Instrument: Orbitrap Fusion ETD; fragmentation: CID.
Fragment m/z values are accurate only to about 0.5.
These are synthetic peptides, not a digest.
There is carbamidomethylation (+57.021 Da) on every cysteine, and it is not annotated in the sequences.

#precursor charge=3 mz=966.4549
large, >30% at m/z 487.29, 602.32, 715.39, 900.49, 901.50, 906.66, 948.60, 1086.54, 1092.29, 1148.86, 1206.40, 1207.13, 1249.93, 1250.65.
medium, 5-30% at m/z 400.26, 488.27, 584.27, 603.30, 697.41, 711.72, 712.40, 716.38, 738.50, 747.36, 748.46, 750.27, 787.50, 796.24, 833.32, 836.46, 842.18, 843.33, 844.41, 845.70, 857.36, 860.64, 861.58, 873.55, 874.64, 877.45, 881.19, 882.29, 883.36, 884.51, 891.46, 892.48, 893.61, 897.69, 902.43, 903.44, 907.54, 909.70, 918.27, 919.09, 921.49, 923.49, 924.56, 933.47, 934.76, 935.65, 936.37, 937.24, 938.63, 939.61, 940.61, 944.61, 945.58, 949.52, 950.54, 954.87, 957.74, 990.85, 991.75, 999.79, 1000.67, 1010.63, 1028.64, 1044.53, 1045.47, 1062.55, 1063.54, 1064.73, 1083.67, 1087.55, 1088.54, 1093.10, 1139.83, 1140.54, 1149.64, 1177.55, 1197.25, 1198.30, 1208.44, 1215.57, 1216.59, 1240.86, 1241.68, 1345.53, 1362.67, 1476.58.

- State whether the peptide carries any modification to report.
  No, none.

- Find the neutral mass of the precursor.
  The calculation (m/z − 1.00728) × 3 returns 2896.343 Da.

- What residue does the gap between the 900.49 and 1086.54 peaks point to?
  Measured gap 186.05 versus residue mass 186.08: a match to tryptophan (W).

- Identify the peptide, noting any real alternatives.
  ESVSFKDVAVDFTQEEWGQLDSPQR
How sure: almost certain, 99%
Could also be: none found

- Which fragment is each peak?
  400.26: y3
487.29: y4
602.32: y5
715.39: y6
843.33: y7
900.49: y8
1086.54: y9
1215.57: y10
787.50: y13(2+)
892.48: b8
1062.55: b10
1177.55: b11
842.18: b15(2+)
906.66: b16(2+)
1092.29: b19(2+)
1148.86: b20(2+)
1206.40: b21(2+)
1249.93: b22(2+)
584.27: y5-18
697.41: y6-18
1197.25: b21-18(2+)
488.27: y4 13C
603.30: y5 13C
716.38: y6 13C
844.41: y7 13C
893.61: b8 13C
901.50: y8 13C
1063.54: b10 13C
1087.55: y9 13C

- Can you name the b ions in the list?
  b8, b10, b11, b15, b16, b19, b20, b21 and b22.

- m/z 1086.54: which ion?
  The identity of the m/z 1086.54 peak is y9: the last 9 residues (WGQLDSPQR), charge 1+.

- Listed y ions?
  y3, y4, y5, y6, y7, y8, y9, y10 and y13.